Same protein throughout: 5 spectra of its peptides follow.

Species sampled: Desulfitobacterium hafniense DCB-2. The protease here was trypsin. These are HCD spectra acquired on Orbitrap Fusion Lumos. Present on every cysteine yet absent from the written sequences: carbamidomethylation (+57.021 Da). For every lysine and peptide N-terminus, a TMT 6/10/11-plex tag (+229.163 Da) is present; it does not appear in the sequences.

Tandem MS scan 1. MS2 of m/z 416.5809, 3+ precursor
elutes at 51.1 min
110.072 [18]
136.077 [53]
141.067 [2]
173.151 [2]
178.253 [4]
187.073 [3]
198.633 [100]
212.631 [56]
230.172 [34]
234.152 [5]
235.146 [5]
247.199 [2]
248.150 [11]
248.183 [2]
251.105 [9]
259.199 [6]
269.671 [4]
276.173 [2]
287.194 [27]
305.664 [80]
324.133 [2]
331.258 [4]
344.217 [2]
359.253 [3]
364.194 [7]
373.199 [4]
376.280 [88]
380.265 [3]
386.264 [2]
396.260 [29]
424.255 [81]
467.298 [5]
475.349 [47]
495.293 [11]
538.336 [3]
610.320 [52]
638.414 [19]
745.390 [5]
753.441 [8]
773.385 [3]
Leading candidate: GHADYVK, high
Identified fragments:
H immonium 110.072
Y immonium 136.077
int AD 187.073
b(2)++ 212.631
tag ion 230.172
b(3)++ 248.150
a(1) 259.199
b(1) 287.194
b(4)++ 305.664
int HAD 324.133
y(1)-NH3 359.253
y(1) 376.280
a(2) 396.260
b(2) 424.255
a(3) 467.298
y(2) 475.349
b(3) 495.293
b(4) 610.320
y(3) 638.414
a(5) 745.390
y(4) 753.441
b(5) 773.385

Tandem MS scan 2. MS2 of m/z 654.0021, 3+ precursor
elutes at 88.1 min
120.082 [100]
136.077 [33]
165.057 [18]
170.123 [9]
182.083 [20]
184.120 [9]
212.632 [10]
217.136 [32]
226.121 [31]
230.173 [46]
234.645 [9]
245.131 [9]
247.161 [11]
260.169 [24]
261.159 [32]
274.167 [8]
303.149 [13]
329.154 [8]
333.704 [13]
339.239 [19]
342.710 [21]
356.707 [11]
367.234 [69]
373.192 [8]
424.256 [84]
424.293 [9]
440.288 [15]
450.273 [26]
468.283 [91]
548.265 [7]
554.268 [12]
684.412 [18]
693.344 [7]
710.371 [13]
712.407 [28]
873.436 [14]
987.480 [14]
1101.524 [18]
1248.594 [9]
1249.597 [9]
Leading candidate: HTPFFNNYRPQFY, high
Identified fragments:
F immonium 120.082
Y immonium 136.077
y(1) 182.083
b(1)++ 184.120
int PF-CO 217.136
int PQ 226.121
tag ion 230.173
b(2)++ 234.645
int PF 245.131
b(3)-H2O++ 274.167
y(2) 329.154
a(1) 339.239
b(4)++ 356.707
b(1) 367.234
int PQF 373.192
a(2) 440.288
b(2)-H2O 450.273
b(2) 468.283
int NNYR 548.265
y(4) 554.268
a(4) 684.412
y(5)-NH3 693.344
y(5) 710.371
b(4) 712.407
y(6) 873.436
y(7) 987.480
y(8) 1101.524
y(9) 1248.594
y(9) isotope 1249.597

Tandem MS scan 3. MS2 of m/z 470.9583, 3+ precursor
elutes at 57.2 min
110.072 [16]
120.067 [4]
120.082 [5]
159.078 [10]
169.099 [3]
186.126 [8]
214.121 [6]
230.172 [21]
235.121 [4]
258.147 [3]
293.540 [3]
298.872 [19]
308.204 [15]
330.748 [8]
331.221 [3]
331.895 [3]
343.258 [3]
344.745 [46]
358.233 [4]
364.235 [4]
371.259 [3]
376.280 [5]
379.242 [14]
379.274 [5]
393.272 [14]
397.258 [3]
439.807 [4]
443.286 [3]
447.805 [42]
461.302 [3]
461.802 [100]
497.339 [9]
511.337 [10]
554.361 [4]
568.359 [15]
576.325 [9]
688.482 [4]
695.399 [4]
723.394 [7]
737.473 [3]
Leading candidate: TKPHVNVGT, high
Identified fragments:
H immonium 110.072
y(1) 120.067
y(2)-H2O 159.078
int VN-CO 186.126
int VN 214.121
tag ion 230.172
int PH 235.121
y(3)-H2O 258.147
b(1) 331.221
b(2)++ 344.745
b(3)++ 393.272
b(4)++ 461.802
b(5)++ 511.337
b(6)++ 568.359
b(2) 688.482

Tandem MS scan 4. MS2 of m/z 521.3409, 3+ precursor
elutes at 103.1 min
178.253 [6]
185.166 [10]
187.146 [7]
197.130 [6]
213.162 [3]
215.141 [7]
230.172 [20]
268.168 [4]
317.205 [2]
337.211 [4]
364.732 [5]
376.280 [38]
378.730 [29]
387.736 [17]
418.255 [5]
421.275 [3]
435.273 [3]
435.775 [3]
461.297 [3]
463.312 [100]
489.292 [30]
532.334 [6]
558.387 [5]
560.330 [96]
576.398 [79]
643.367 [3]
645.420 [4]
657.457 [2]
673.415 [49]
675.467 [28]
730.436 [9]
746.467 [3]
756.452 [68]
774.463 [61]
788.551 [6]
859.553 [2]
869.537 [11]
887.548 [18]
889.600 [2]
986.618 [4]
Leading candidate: STAAITLVLSK, high
Identified fragments:
int LV-CO 185.166
int IT-CO 187.146
int IT-H2O 197.130
int LV 213.162
int IT 215.141
tag ion 230.172
b(1) 317.205
y(1) 376.280
b(2) 418.255
a(3) 461.297
y(2) 463.312
b(3) 489.292
a(4) 532.334
y(3)-H2O 558.387
b(4) 560.330
y(3) 576.398
a(5) 645.420
y(4)-H2O 657.457
b(5) 673.415
y(4) 675.467
a(6) 746.467
b(6)-H2O 756.452
b(6) 774.463
y(5) 788.551
a(7) 859.553
b(7)-H2O 869.537
b(7) 887.548
y(6) 889.600
b(8) 986.618

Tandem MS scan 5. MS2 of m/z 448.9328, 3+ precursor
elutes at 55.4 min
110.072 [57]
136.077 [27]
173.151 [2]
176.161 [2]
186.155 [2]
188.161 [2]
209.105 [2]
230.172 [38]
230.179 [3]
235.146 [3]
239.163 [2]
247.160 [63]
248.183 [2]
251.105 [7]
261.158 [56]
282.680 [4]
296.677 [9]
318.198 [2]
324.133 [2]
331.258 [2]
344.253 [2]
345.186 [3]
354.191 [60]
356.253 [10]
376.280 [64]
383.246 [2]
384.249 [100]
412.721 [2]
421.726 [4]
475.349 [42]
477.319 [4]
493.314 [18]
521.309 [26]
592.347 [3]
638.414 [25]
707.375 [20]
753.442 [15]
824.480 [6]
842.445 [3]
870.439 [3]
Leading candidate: PGHADYVK, high
Identified fragments:
H immonium 110.072
Y immonium 136.077
int HA 209.105
tag ion 230.172
b(3)++ 261.158
b(4)++ 296.677
int HAD 324.133
b(5)-H2O++ 345.186
b(5)++ 354.191
a(2) 356.253
y(1) 376.280
b(2) 384.249
y(2) 475.349
a(3) 493.314
b(3) 521.309
b(4) 592.347
y(3) 638.414
b(5) 707.375
y(4) 753.442
y(5) 824.480
a(6) 842.445
b(6) 870.439

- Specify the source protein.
  Elongation factor Tu (tuf, B8G1W4).

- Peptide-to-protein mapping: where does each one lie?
  TKPHVNVGT (9-17), STAAITLVLSK (28-38), PGHADYVK (83-90), GHADYVK (84-90), HTPFFNNYRPQFY (326-338).

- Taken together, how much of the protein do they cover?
  That is 41 of 400 residues, so 10%.